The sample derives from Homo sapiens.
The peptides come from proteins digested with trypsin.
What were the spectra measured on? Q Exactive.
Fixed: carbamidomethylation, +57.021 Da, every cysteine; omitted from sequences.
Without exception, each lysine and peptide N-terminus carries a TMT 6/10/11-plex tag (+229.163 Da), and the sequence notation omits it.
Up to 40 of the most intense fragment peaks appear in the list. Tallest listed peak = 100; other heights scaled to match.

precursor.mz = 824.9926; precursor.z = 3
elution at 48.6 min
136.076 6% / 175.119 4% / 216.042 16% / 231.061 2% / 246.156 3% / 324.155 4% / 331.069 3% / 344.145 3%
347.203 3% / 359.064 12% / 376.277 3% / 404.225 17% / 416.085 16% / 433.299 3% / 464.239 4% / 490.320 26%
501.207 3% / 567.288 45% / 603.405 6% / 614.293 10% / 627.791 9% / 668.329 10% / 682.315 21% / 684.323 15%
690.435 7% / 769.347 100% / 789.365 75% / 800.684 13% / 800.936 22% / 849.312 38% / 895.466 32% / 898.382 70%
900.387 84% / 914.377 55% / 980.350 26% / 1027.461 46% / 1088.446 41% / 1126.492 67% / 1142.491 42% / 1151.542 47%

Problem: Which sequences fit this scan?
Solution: SM[+15.9949]GYDDLDY[+79.9663]GMMSDYGTAR (99%)

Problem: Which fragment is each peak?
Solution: Imm-Y = 136.076, y1 = 175.119, Imm-Y(ph) = 216.042, int(DD) = 231.061, y2 = 246.156, int(DY[+79.9663]-CO) = 331.069, int(DDL) = 344.145, y3 = 347.203, int(DY[+79.9663]) = 359.064, y4 = 404.225, int(DY[+79.9663]G) = 416.085, b2 = 464.239, y5 = 567.288, y6 = 682.315, b4 = 684.323, y7 = 769.347, y8 = 900.387, b6 = 914.377, b7 = 1027.461, y10 = 1088.446, b8 = 1142.491

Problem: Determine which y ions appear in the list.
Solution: y1, y2, y3, y4, y5, y6, y7, y8 and y10.

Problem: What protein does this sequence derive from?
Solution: Catenin delta-1 (CTNND1, O60716), residues 288 to 306.